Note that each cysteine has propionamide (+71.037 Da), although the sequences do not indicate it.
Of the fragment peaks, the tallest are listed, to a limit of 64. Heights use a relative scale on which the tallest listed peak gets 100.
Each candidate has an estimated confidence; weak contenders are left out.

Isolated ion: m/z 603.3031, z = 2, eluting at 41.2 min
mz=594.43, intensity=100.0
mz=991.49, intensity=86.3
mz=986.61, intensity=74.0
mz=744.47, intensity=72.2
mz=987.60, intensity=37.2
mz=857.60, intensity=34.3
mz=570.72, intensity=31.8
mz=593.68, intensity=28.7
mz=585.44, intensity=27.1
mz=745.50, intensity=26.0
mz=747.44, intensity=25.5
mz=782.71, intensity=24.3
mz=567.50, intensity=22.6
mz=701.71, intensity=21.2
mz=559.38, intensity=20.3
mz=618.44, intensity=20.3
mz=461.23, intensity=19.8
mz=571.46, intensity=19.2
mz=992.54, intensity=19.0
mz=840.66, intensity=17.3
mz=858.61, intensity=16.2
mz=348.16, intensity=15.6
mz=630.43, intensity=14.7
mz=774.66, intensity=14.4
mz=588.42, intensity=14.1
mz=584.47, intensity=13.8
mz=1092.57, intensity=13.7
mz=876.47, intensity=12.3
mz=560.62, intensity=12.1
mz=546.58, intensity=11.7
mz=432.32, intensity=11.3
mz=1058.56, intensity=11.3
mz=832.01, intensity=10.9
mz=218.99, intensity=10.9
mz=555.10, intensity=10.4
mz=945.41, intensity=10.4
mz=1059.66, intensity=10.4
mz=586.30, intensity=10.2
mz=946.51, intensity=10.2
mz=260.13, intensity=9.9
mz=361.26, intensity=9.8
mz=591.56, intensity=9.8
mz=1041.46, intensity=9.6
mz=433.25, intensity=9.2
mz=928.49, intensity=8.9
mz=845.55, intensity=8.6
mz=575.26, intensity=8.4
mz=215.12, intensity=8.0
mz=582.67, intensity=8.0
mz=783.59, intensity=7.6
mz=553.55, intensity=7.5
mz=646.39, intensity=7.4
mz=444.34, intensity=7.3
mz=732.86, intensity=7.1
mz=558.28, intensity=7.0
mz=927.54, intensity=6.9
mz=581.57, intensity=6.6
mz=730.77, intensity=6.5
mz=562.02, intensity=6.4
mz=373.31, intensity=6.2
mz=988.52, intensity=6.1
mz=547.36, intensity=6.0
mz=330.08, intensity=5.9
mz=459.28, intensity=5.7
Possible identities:
1. LTDEEWATIK, 0.99
Chemical formula: C54H84N12O19 | Theoretical neutral mass: 1204.5976 Da | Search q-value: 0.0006 | Order not fixed by the main ion series: I9-K10
Fragment assignments:
mz=594.43, intensity=100.0, label=parent-H2O^2
mz=991.49, intensity=86.3, label=y8
mz=986.61, intensity=74.0, label=?
mz=744.47, intensity=72.2, label=?
mz=987.60, intensity=37.2, label=?
mz=857.60, intensity=34.3, label=?
mz=570.72, intensity=31.8, label=?
mz=593.68, intensity=28.7, label=?
mz=585.44, intensity=27.1, label=?
mz=745.50, intensity=26.0, label=?
mz=747.44, intensity=25.5, label=y6
mz=782.71, intensity=24.3, label=?
mz=567.50, intensity=22.6, label=?
mz=701.71, intensity=21.2, label=?
mz=559.38, intensity=20.3, label=?
mz=618.44, intensity=20.3, label=y5
mz=461.23, intensity=19.8, label=?
mz=571.46, intensity=19.2, label=?
mz=992.54, intensity=19.0, label=y8+i
mz=840.66, intensity=17.3, label=?
mz=858.61, intensity=16.2, label=?
mz=348.16, intensity=15.6, label=?
mz=630.43, intensity=14.7, label=?
mz=774.66, intensity=14.4, label=?
mz=588.42, intensity=14.1, label=b5
mz=584.47, intensity=13.8, label=?
mz=1092.57, intensity=13.7, label=y9
mz=876.47, intensity=12.3, label=y7
mz=560.62, intensity=12.1, label=?
mz=546.58, intensity=11.7, label=?
mz=432.32, intensity=11.3, label=y4
mz=1058.56, intensity=11.3, label=?
mz=832.01, intensity=10.9, label=?
mz=218.99, intensity=10.9, label=?
mz=555.10, intensity=10.4, label=?
mz=945.41, intensity=10.4, label=?
mz=1059.66, intensity=10.4, label=?
mz=586.30, intensity=10.2, label=?
mz=946.51, intensity=10.2, label=?
mz=260.13, intensity=9.9, label=y2
mz=361.26, intensity=9.8, label=y3
mz=591.56, intensity=9.8, label=?
mz=1041.46, intensity=9.6, label=b9-H2O
mz=433.25, intensity=9.2, label=?
mz=928.49, intensity=8.9, label=b8-H2O
mz=845.55, intensity=8.6, label=b7
mz=575.26, intensity=8.4, label=?
mz=215.12, intensity=8.0, label=b2
mz=582.67, intensity=8.0, label=?
mz=783.59, intensity=7.6, label=?
mz=553.55, intensity=7.5, label=?
mz=646.39, intensity=7.4, label=?
mz=444.34, intensity=7.3, label=?
mz=732.86, intensity=7.1, label=?
mz=558.28, intensity=7.0, label=?
mz=927.54, intensity=6.9, label=?
mz=581.57, intensity=6.6, label=?
mz=730.77, intensity=6.5, label=?
mz=562.02, intensity=6.4, label=?
mz=373.31, intensity=6.2, label=?
mz=988.52, intensity=6.1, label=?
mz=547.36, intensity=6.0, label=?
mz=330.08, intensity=5.9, label=b3
mz=459.28, intensity=5.7, label=b4

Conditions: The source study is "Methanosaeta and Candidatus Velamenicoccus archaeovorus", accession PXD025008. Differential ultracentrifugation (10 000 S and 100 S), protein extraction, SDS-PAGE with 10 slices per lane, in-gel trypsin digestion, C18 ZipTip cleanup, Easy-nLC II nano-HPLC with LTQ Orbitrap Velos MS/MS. The sample: run type: fraction series; organism: Methanosaeta and Candidatus Velamenicoccus archaeovorus (enrichment culture); material: cells; medium: methanogenic medium with limonene as carbon source; extract: 10 000 S pellet (10kS cells); fraction: gel slice 02. The proteins underwent trypsin digestion. The fragmentation method was CID, and the measurements were made on LTQ Orbitrap Velos. Fragment tolerance: 0.5 m/z.